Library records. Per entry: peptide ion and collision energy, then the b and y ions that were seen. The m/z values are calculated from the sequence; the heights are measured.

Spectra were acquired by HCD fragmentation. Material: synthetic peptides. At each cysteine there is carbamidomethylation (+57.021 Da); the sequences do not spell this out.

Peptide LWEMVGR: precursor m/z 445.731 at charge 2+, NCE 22
232.140	4	y2
300.171	37	b2
331.209	5	y3
389.189	11	y6++
429.213	7	b3
462.249	19	y4
591.292	100	y5
777.371	17	y6

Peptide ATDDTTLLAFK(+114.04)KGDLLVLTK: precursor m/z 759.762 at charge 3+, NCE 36
147.113	62	y1
173.092	88	b2
248.160	98	y2
288.119	12	b3
361.245	100	y3
403.146	16	b4
460.313	24	y4
504.194	12	b5
614.885	17	y10++
686.481	17	y6
688.419	38	y11++
723.938	34	y12++
780.480	24	y13++
837.022	21	y14++
858.529	66	y8
887.545	21	y15++
938.069	13	y16++
986.624	63	y9
1015.562	34	b18++
1053.096	21	y18++
1228.762	39	y10
1446.868	25	y12
1559.952	16	y13

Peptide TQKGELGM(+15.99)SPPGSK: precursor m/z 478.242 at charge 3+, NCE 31
147.113	4	y1
230.114	22	b2
234.145	5	y2
243.140	15	y5++
272.640	1	b5++
286.656	3	y6++
291.166	8	y3
329.182	2	b6++
357.693	4	b7++
360.173	5	y7++
388.219	49	y4
415.230	4	b4
431.210	4	b8++
445.226	3	y9++
474.726	1	b9++
485.272	100	y5
544.273	15	b5
572.304	62	y6
602.306	16	y12++
657.357	10	b6
666.335	1	y13++
714.378	20	b7
719.339	10	y7
776.361	13	y8
861.413	2	b8
889.445	2	y9
948.445	1	b9
1075.509	3	y11